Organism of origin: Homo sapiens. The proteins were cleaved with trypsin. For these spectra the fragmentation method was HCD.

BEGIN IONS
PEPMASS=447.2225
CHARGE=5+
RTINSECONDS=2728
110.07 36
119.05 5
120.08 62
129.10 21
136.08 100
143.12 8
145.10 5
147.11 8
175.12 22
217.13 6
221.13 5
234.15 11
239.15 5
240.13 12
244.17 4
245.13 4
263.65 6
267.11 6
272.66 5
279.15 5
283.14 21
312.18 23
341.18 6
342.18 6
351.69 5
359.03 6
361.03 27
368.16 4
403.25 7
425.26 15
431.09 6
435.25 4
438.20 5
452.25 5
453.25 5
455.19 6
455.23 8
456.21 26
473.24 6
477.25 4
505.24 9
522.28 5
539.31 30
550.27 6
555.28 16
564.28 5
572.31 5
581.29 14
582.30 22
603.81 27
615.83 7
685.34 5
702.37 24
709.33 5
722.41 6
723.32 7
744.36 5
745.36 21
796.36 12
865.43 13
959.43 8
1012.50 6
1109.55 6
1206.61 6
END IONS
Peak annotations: y1 +R 175.12 | y2 +H 312.18 | y3 +I 425.26 | y4 +N 539.31 | y5 +Y 702.37 | y5++ 351.69 | y6 +Y 865.43 | y7 +F 1012.50 | y8 +P 1109.55 | y8++ 555.28 | y9 +P 1206.61 | y9++ 603.81 | b4 473.24 | b5 +V 572.31 | y4-NH3 522.28 | y5-NH3 685.34 | b2-H2O 239.15 | b2-NH3 240.13 | b3-NH3 341.18 | b4-H2O 455.23 | b4-NH3 456.21 | int. PF-CO 217.13 | int. PF 245.13 | int. EH 267.11 | int. PPF 342.18 | int. TEH 368.16 | int. STEH 455.19 | int. PPFY 505.24 | Imm-H 110.07 | Imm-F 120.08 | Imm-Y 136.08
Best match: QKTDVSTEHPPFYYNIHR
P(correct): 0.99
Share of listed intensity explained: 64% | Bond coverage: 11 of 17 | Protein match: tRNA (guanine(27)-N(2))-dimethyltransferase (TRMT1L, Q7Z2T5) | Residues whose order the peaks leave open: Q1-D4, S6-H9